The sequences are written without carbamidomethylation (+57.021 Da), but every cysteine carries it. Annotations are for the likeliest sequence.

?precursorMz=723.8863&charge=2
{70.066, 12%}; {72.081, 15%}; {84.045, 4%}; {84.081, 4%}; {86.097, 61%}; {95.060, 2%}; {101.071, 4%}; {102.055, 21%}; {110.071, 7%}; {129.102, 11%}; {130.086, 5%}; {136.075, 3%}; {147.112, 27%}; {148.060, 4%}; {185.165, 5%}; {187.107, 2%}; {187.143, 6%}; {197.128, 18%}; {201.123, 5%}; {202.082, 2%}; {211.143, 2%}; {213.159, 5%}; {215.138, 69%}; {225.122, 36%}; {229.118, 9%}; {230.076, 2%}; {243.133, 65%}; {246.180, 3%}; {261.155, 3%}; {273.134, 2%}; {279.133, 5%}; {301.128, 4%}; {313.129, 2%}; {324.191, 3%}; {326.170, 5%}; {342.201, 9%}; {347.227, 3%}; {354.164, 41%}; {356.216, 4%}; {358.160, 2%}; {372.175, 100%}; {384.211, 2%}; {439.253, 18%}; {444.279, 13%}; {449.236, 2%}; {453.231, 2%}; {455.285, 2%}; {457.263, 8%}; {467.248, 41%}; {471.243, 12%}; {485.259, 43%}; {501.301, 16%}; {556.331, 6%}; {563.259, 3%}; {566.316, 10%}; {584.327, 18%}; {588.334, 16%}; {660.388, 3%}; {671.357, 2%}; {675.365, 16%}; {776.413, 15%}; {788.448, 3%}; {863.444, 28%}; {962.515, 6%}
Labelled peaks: {"y1 +K": 147.112, "y2 +V": 246.180, "y3 +T": 347.227, "y4 +P": 444.279, "y5 +G": 501.301, "y6 +S": 588.334, "y7 +S": 675.365, "y8 +T": 776.413, "y9 +S": 863.444, "y10 +V": 962.515, "b2 +EI": 243.133, "b3 +E": 372.175, "b4 +I": 485.259, "b5 +V": 584.327, "b6 +S": 671.357, "y1-H2O": 129.102, "y1-NH3": 130.086, "b2-H2O": 225.122, "b3-H2O": 354.164, "b4-H2O": 467.248, "b5-H2O": 566.316, "a1": 102.055, "a2": 215.138, "a4": 457.263, "a5": 556.331, "int IV-CO": 185.165, "int VS": 187.107, "int TV": 201.123, "int IV": 213.159, "int EIV-H2O": 324.191, "int EIV": 342.201, "int IEI": 356.216, "int IEIV": 455.285, "immonium P": 70.066, "immonium V": 72.081, "immonium E-H2O": 84.045, "immonium K-NH3": 84.081, "immonium L/I": 86.097}
Hits:
1. EIEIVSTSSGPTVK | 99%
Chemical formula: C62H107N15O24 | Theoretical neutral mass: 1445.7613 Da | Matched intensity: 85% | Bonds covered: 12 of 13 | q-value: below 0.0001 | Species: Cryptococcus neoformans

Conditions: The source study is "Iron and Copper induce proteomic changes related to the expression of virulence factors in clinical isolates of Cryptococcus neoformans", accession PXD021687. organism=Cryptococcus neoformans VNI. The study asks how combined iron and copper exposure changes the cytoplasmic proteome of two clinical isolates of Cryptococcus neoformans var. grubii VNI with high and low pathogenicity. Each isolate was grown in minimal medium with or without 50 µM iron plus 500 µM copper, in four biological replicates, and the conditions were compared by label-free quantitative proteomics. Sample details: strain: clinical isolate 2807 (VNI); material: cytoplasmic protein extract of yeast cells; medium: minimal medium. The digest was prepared with trypsin. Data acquired on Q Exactive HF.